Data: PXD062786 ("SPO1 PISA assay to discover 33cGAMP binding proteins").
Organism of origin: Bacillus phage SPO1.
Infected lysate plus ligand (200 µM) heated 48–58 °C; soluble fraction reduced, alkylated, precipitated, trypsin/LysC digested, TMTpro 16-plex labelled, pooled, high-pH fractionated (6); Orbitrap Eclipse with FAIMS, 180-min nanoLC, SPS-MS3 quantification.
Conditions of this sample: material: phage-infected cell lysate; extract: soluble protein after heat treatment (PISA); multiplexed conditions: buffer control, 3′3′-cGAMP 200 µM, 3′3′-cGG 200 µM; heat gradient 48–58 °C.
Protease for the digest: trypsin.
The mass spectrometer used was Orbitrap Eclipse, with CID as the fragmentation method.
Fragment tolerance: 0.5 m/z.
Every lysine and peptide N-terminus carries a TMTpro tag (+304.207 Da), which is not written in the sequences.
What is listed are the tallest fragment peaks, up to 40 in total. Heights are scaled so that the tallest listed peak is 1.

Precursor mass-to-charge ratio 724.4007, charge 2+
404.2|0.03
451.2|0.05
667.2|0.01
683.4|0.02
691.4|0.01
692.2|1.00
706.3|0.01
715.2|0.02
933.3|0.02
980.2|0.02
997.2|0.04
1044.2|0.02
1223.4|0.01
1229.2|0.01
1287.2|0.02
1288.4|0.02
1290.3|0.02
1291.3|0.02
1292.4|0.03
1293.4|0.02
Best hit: VTM(+15.99)ETDK (good, 90%)
PTMs: oxidation on M3; Molecular formula: C49[13C]14H108N10[15N]4O21S; Precursor error: -1.2 ppm; Explained intensity: 12%; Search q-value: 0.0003; Neutral mass: 1446.787 Da; Residues whose order the peaks leave open: T2-E4, T5-D6
Labelled peaks:
404.2,b1
451.2,y1
667.2,y3
997.2,b6
1044.2,y6